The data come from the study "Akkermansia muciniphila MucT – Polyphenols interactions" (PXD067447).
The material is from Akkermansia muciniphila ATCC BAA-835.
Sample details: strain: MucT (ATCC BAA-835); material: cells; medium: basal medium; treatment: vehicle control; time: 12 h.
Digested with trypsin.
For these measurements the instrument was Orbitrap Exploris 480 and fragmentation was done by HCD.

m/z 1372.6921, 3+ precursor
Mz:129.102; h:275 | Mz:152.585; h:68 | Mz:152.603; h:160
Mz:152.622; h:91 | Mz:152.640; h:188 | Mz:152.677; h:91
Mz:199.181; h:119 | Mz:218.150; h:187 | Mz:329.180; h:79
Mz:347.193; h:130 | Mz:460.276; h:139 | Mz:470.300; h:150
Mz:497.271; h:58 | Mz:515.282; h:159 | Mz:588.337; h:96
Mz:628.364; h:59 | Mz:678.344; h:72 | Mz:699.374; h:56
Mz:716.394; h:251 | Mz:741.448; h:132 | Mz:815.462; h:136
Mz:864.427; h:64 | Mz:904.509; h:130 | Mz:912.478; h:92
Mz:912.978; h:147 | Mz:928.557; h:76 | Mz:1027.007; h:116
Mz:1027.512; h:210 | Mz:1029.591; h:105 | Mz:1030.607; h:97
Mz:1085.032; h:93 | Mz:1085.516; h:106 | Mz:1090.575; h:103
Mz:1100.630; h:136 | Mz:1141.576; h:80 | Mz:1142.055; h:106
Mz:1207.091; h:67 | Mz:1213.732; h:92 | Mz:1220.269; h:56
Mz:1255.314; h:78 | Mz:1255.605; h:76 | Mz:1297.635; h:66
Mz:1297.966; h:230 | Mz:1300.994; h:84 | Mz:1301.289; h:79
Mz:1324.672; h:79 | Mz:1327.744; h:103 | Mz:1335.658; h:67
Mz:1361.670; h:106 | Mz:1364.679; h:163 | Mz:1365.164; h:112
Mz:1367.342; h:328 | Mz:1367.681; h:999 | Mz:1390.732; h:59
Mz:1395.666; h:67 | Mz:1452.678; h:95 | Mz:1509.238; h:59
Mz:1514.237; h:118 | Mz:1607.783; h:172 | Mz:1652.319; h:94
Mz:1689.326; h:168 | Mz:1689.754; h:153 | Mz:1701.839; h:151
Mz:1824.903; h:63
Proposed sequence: IIKDGTIYWGKDNSLMIDNDMNNHNLATLVQQLEAK (firm)
Modified residues: none | Molecular formula: C179H287N49O58S2 | Monoisotopic mass: 4115.0456 Da | Matched intensity: 39% | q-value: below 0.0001 | Species: Akkermansia muciniphila | Precursor neutral mass: 4115.054 Da | Residues whose order the peaks leave open: I1-D4, G5-T6, G10-D12, N13-D18, N19-D20, M21-H24, A35-K36
Peak annotations:
218.150 y(2)
347.193 y(3)
460.276 y(4)
588.337 y(5)
716.394 y(6)
815.462 y(7)
928.557 y(8)
1029.591 y(9)
1100.630 y(10)
1213.732 y(11)
1327.744 y(12)
912.478 y(16)(2+)
1027.007 y(18)(2+)
470.300 b(4)
628.364 b(6)
741.448 b(7)
904.509 b(8)
1090.575 b(9)
1390.732 b(12)
129.102 y(1)-H2O
329.180 y(3)-H2O
699.374 y(6)-NH3
1297.635 y(23)-H2O(2+)
199.181 a(2)
912.978 y(16)(2+) iso1
1027.512 y(18)(2+) iso1